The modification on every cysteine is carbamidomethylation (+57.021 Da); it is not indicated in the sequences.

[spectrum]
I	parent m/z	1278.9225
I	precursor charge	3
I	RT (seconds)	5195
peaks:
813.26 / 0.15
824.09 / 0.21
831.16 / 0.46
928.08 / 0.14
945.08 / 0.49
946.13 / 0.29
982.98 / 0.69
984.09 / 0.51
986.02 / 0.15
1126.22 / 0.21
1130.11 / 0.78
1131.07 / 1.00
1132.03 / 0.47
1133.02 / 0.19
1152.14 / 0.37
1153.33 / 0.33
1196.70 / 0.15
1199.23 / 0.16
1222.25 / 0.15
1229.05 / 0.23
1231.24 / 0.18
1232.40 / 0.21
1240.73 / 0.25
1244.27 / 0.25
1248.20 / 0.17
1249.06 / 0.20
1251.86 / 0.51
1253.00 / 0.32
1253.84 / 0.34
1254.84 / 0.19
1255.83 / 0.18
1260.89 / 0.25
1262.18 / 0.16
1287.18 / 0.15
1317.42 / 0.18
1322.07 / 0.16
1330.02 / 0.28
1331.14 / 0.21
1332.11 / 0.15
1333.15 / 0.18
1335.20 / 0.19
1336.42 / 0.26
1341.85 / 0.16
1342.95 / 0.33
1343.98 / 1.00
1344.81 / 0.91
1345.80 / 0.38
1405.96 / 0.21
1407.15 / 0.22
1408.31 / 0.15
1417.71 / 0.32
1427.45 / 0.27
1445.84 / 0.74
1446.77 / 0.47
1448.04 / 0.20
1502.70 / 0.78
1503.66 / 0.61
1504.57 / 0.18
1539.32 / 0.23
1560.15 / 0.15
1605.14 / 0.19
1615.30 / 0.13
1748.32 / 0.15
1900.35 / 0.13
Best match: VFADTLLANPDAENIYTSNVEGGLTVFCPMDDAM(ox)K
Assignment confidence: very weak, 35%
Other candidates: VFADTLLANPDAENIYTSNVEGGLTVFCPM(ox)DDAMK (very weak, 25%)
The site of the modification is ambiguous.
Ions assigned (top candidate): y8 = 982.98; y9 = 1130.11; y10 = 1229.05; y20^2 = 1126.22; y26^2 = 1445.84; y27^2 = 1502.70; b8 = 831.16; b9 = 945.08; b23^2 = 1196.70; y14-H2O = 1539.32; b8-H2O = 813.26; b26-H2O^2 = 1343.98; b27-H2O^2 = 1417.71; b9 M+1 = 946.13; y8 M+1 = 984.09

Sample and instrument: enzyme=trypsin. The fragments were produced by CID. Low-resolution MS/MS; allow 0.5 m/z on fragment masses.